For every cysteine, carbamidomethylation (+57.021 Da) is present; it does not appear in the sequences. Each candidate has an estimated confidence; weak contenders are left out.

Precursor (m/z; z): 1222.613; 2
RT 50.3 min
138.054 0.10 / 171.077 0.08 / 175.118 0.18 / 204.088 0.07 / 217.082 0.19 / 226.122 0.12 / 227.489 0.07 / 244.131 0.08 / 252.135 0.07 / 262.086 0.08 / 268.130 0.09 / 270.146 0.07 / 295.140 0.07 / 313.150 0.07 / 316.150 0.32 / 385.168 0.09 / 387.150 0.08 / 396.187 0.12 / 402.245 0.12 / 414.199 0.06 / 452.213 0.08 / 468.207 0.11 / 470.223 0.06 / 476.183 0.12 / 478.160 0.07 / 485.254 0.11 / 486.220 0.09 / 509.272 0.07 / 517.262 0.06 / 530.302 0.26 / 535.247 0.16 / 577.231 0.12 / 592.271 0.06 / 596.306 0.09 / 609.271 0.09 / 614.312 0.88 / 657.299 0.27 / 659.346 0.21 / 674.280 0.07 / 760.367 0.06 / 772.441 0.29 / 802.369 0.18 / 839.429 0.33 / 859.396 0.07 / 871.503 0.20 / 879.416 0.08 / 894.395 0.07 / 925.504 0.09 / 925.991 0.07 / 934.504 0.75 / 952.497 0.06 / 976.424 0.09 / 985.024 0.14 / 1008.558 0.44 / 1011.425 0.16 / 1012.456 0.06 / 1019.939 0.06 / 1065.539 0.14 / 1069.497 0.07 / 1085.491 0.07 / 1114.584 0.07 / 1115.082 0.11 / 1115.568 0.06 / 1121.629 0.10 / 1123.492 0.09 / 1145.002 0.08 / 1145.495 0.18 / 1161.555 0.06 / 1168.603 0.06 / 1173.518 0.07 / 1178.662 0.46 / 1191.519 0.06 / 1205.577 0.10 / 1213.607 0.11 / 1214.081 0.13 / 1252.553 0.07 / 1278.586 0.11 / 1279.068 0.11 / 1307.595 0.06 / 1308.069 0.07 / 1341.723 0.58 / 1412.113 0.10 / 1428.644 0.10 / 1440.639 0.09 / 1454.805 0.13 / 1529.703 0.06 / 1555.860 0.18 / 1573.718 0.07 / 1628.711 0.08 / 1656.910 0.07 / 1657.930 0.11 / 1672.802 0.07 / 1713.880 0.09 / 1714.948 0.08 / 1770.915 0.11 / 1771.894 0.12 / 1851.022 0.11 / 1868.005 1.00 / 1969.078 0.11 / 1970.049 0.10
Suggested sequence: TDVCTPGGTTIYGLHVLEQGGLR
Probability: 99%
Modifications: only the fixed ones | Formula: C105H170N30O35S | Monoisotopic mass: 2443.2166 Da | Bonds covered: 18 of 22 | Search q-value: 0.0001 | Observed mass: 2443.211 Da | Residues whose order the peaks leave open: T1-D2, G20-L22
What each peak is: 1868.005: y(18), 934.504: y(18)^2+, 1341.723: y(12), 1178.662: y(11), 1008.558: y(9), 316.150: b(3), 772.441: y(7), 530.302: y(5), 659.346: y(6), 871.503: y(8), 217.082: b(2), 175.118: y(1), 1555.860: y(14), 985.024: y(19)^2+, 1454.805: y(13), 1214.081: p-NH3^2+, 402.245: y(4), 577.231: b(5), 476.183: b(4), 1213.607: p-H2O^2+, 1115.082: y(21)^2+ 13C, 1969.078: y(19), 1121.629: y(10), 925.504: y(18)-H2O^2+, 262.086: internal CT, 1114.584: y(21)^2+, 925.991: y(18)-NH3^2+, 313.150: internal TPGG, 1672.802: b(16), 1573.718: b(15), 1085.491: b(11)-H2O, 1656.910: y(15), 674.280: b(6), 414.199: internal PGGTT

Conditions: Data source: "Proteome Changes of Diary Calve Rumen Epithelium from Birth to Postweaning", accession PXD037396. Species: Bos taurus. The sample: strain: Holstein; material: rumen epithelium. The peptides come from proteins digested with trypsin. MS/MS on Q Exactive HF, fragmentation by HCD.